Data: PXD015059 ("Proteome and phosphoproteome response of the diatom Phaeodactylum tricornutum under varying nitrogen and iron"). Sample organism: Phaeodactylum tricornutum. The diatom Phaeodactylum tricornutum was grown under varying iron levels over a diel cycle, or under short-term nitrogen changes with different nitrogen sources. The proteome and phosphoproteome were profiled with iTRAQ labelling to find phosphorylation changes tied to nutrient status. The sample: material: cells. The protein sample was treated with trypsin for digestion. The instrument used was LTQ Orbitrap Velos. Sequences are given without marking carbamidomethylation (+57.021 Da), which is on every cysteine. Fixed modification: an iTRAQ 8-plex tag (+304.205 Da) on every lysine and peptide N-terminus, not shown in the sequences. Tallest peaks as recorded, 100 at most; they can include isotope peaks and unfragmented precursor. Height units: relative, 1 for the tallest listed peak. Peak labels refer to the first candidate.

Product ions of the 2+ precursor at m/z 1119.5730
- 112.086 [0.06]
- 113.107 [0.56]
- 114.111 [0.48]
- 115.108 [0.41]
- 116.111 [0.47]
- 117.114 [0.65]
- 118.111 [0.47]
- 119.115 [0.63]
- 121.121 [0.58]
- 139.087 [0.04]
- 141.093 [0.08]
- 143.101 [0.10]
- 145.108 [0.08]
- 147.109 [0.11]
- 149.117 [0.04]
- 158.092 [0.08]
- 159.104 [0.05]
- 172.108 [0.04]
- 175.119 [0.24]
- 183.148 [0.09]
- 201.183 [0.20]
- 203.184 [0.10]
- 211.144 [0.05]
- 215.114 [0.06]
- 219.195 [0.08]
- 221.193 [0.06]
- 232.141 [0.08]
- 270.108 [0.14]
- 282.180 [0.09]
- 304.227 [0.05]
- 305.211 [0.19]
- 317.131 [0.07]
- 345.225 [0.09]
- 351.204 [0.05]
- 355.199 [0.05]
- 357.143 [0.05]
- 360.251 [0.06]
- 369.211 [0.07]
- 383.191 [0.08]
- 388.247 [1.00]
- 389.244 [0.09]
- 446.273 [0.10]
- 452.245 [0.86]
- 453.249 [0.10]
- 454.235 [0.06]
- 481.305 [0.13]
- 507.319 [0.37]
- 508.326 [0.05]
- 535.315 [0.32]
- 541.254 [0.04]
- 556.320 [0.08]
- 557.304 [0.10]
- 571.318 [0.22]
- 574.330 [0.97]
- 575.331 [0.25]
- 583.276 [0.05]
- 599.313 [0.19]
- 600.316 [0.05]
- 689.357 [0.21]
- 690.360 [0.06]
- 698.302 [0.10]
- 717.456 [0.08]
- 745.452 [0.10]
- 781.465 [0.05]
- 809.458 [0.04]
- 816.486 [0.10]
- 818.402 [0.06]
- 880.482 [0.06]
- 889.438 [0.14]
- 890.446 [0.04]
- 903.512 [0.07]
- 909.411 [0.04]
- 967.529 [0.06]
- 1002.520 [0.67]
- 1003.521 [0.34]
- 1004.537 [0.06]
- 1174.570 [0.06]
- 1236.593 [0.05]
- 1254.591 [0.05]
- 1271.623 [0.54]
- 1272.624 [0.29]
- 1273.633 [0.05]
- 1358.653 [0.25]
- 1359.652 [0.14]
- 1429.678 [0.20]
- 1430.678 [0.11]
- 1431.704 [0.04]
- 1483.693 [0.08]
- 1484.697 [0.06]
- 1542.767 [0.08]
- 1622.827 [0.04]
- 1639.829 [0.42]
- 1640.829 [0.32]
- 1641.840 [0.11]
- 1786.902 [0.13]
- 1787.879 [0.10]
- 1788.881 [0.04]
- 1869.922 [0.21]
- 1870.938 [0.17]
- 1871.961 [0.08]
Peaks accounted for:
m/z 112.086: immonium R-NH3
m/z 113.107: reporter
m/z 114.111: reporter
m/z 115.108: reporter
m/z 116.111: reporter
m/z 117.114: reporter
m/z 118.111: reporter
m/z 119.115: reporter
m/z 121.121: reporter
m/z 158.092: y1-NH3+
m/z 175.119: y1+
m/z 183.148: internal PL-CO
m/z 211.144: internal PL
m/z 215.114: y2-NH3+
m/z 232.141: y2+
m/z 270.108: internal PGD
m/z 282.180: internal PLA
m/z 305.211: tag ion
m/z 345.225: y3+
m/z 357.143: internal SPGD
m/z 369.211: internal PLAS
m/z 383.191: internal PGDL
m/z 446.273: y4+
m/z 452.245: b1+
m/z 453.249: b1+ isotope
m/z 535.315: b2-CH4SO+
m/z 556.320: y5-H2O+
m/z 557.304: y5-NH3+
m/z 571.318: a2+
m/z 574.330: y5+
m/z 575.331: y5+ isotope
m/z 583.276: internal PGDLAE
m/z 599.313: b2+
m/z 600.316: b2+ isotope
m/z 689.357: y6+
m/z 690.360: y6+ isotope
m/z 745.452: b4-CH4SO+
m/z 809.458: b4+
m/z 818.402: y7+
m/z 880.482: b5+
m/z 889.438: y8+
m/z 890.446: y8+ isotope
m/z 967.529: b6+
m/z 1002.520: y9+
m/z 1003.521: y9+ isotope
m/z 1174.570: y11+
m/z 1254.591: y12-NH3+
m/z 1271.623: y12+
m/z 1272.624: y12+ isotope
m/z 1273.633: y12+ 2nd isotope
m/z 1358.653: y13+
m/z 1359.652: y13+ isotope
m/z 1429.678: y14+
m/z 1430.678: y14+ isotope
m/z 1542.767: y15+
m/z 1639.829: y16+
m/z 1640.829: y16+ isotope
m/z 1641.840: y16+ 2nd isotope
m/z 1786.902: y17+
Peptide matches: {"M(+15.99)FPLASPGDLAEDQTLGR": "confident, 99%"}
PTMs: oxidation on M1
Formula: C90[13C]7H156N25[15N]O32S
Theoretical neutral mass: 2237.1305 Da
Precursor error: +0.4 ppm
Protein match: Eukaryotic translation initiation factor 3 subunit M (PTTT1_LOCUS25310, A0A8J9S7X9)
Location: 129-146
Organism: Phaeodactylum tricornutum
Stretches of unproven order: G8-D9